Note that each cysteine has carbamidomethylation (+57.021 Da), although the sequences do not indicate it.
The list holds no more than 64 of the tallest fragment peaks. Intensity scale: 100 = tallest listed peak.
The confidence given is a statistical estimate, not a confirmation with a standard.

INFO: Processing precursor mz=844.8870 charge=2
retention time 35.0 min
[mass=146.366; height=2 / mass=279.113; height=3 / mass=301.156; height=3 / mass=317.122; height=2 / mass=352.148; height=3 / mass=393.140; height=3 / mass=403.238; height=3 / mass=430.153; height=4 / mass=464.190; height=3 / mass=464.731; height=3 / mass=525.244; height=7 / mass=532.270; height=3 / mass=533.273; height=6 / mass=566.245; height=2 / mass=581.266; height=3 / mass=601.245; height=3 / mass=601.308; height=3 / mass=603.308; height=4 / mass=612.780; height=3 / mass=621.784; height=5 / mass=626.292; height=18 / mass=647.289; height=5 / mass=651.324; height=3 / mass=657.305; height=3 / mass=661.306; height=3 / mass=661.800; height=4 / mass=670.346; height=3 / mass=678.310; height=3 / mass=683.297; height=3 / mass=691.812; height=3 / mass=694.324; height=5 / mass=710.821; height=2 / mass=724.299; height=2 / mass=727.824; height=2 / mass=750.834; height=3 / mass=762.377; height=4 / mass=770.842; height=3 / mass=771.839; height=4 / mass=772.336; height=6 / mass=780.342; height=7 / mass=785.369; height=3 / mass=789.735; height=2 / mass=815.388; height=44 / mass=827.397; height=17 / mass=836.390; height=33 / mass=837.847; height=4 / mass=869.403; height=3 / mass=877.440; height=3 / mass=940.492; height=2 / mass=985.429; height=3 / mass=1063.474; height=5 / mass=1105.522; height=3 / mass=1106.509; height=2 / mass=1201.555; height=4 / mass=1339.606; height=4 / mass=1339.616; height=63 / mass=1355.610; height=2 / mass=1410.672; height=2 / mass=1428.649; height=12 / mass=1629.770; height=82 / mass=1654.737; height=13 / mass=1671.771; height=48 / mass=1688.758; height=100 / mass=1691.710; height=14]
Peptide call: MFAPHNDHITFACK
Match probability: 99%
Alternative assignments: none
PTMs: only the fixed ones | Theoretical neutral mass: 1687.7599 Da | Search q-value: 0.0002 | Residues the ladder does not order: M1-F2, N6-I9, F11-A12
Annotated peaks:
[mass=146.366; height=2; ann=? / mass=279.113; height=3; ann=b2 / mass=301.156; height=3; ann=? / mass=317.122; height=2; ann=? / mass=352.148; height=3; ann=? / mass=393.140; height=3; ann=? / mass=403.238; height=3; ann=? / mass=430.153; height=4; ann=? / mass=464.190; height=3; ann=internal PHND / mass=464.731; height=3; ann=? / mass=525.244; height=7; ann=y4 / mass=532.270; height=3; ann=? / mass=533.273; height=6; ann=? / mass=566.245; height=2; ann=b5-H2O / mass=581.266; height=3; ann=? / mass=601.245; height=3; ann=internal PHNDH / mass=601.308; height=3; ann=? / mass=603.308; height=4; ann=? / mass=612.780; height=3; ann=y10-H2O(2+) / mass=621.784; height=5; ann=y10(2+) / mass=626.292; height=18; ann=y5 / mass=647.289; height=5; ann=b11-H2O(2+) / mass=651.324; height=3; ann=? / mass=657.305; height=3; ann=? / mass=661.306; height=3; ann=y11-H2O(2+) / mass=661.800; height=4; ann=y11-NH3(2+) / mass=670.346; height=3; ann=? / mass=678.310; height=3; ann=? / mass=683.297; height=3; ann=b12-NH3(2+) / mass=691.812; height=3; ann=b12(2+) / mass=694.324; height=5; ann=? / mass=710.821; height=2; ann=? / mass=724.299; height=2; ann=? / mass=727.824; height=2; ann=? / mass=750.834; height=3; ann=? / mass=762.377; height=4; ann=? / mass=770.842; height=3; ann=y13-NH3(2+) / mass=771.839; height=4; ann=b13(2+) / mass=772.336; height=6; ann=b13(2+) M+1 / mass=780.342; height=7; ann=? / mass=785.369; height=3; ann=? / mass=789.735; height=2; ann=? / mass=815.388; height=44; ann=? / mass=827.397; height=17; ann=? / mass=836.390; height=33; ann=precursor-NH3(2+) / mass=837.847; height=4; ann=? / mass=869.403; height=3; ann=? / mass=877.440; height=3; ann=? / mass=940.492; height=2; ann=? / mass=985.429; height=3; ann=? / mass=1063.474; height=5; ann=b9 / mass=1105.522; height=3; ann=y9 / mass=1106.509; height=2; ann=? / mass=1201.555; height=4; ann=? / mass=1339.606; height=4; ann=? / mass=1339.616; height=63; ann=y11 / mass=1355.610; height=2; ann=? / mass=1410.672; height=2; ann=y12 / mass=1428.649; height=12; ann=? / mass=1629.770; height=82; ann=? / mass=1654.737; height=13; ann=? / mass=1671.771; height=48; ann=? / mass=1688.758; height=100; ann=precursor / mass=1691.710; height=14; ann=?]

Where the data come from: The enzyme used for digestion was trypsin. For these measurements the instrument was timsTOF Pro.